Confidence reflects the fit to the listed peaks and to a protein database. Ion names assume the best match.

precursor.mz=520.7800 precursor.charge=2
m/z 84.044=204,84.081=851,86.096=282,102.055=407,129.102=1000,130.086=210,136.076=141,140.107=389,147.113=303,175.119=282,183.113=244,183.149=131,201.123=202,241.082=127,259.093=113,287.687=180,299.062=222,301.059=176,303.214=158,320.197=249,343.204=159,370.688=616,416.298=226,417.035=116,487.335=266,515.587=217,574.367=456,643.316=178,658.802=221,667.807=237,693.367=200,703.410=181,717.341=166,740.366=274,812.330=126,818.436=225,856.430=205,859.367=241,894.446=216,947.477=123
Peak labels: E-H2O immonium = 84.044; K-NH3 immonium = 84.081; E immonium = 102.055; y1-H2O+ = 129.102; y1-NH3+ = 130.086; Y immonium = 136.076; y1+ = 147.113; a2+ = 320.197; y5+ = 693.367; y6+ = 856.430; b6+ = 894.446
Proposed sequence: K[+56.0262]YNRFEK
Probability: 0.40
Could also be: something else (confidence 0.60)
Neutral mass: 1039.545 Da

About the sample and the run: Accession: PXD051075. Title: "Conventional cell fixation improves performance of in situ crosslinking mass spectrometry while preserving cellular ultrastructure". Species in the dataset: Escherichia coli and Homo sapiens. The sample: strain: A549; material: cells; treatment: 4% formaldehyde fixation; dose: 1 mM labeling reagent; time: 30 min labeling; medium: Ham's F-12K with 10% FBS. Digestion enzyme: trypsin. Acquisition details: instrument Orbitrap Eclipse, fragmentation HCD.